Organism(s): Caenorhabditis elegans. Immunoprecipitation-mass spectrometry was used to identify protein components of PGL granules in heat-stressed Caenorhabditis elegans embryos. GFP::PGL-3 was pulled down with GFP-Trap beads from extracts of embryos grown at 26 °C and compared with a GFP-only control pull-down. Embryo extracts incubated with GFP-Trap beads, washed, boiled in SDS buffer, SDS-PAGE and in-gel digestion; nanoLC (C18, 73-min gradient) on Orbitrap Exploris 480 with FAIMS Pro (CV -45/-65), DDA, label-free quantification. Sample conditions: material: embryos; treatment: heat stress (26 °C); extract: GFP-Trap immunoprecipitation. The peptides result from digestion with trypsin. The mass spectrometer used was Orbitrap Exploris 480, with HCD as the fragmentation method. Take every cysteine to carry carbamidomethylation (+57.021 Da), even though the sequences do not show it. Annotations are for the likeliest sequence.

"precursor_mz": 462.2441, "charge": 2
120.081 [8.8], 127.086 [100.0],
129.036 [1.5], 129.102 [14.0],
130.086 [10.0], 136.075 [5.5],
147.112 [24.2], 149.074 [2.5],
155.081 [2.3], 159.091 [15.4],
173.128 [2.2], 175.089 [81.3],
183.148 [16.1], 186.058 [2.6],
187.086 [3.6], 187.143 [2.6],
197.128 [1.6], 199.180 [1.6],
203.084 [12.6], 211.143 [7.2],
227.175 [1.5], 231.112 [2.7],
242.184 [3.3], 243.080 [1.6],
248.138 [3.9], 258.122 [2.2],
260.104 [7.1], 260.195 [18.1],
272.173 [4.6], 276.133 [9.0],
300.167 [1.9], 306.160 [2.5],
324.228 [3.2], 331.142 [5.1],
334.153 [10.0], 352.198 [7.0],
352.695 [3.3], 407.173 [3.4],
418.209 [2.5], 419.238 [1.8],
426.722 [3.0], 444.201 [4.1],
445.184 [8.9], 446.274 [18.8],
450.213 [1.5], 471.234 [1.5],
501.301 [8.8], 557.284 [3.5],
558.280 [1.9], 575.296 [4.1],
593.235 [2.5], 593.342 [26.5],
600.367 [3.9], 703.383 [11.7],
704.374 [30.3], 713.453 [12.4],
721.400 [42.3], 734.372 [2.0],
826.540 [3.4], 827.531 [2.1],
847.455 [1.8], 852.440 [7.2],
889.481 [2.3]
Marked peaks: 147.112 (y1 +K); 260.195 (y2 +L); 446.274 (y3 +W); 593.342 (y4 +F); 721.400 (y5 +Q); 852.440 (y6 +M); 426.722 (y6++); 203.084 (b2 +AM); 331.142 (b3 +Q); 129.102 (y1-H2O); 130.086 (y1-NH3); 242.184 (y2-H2O); 704.374 (y5-NH3); 418.209 (y6-NH3++); 175.089 (a2); 248.138 (int QF-CO); 260.104 (int MQ); 272.173 (int WL-CO); 276.133 (int QF); 300.167 (int WL); 306.160 (int FW-CO); 334.153 (int FW); 407.173 (int MQF); 575.296 (int QFWL); 120.081 (Imm-F); 159.091 (Imm-W)
Best hit: AMQFWLK
Confidence: 99%
Elemental formula: C45H66N10O9S
Monoisotopic mass: 922.4735 Da
Mass error: +0.2 ppm
Explained intensity: 60%
Bonds covered: 6 of 6
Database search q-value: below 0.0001
Precursor neutral mass: 922.474 Da
Residues whose order the peaks leave open: none